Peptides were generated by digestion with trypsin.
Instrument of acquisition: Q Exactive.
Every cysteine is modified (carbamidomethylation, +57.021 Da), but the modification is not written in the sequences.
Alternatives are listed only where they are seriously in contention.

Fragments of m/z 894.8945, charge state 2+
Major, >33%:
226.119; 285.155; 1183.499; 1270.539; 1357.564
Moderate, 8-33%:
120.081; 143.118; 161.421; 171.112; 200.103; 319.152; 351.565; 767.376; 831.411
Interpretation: VANFSSGEDDATFWSR, probability 90%
Mods: none | Theoretical neutral mass: 1787.7751 Da | Share of listed intensity explained: 72% | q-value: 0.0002 | Stretches of unproven order: V1-A2, G7-D10, A11-R16
Interpreted peaks: imm(F) at 120.08 | a2 at 143.12 | b2 at 171.11 | b3 at 285.16 | y6 at 767.38 | y10 at 1183.50 | y11 at 1270.54 | y12 at 1357.56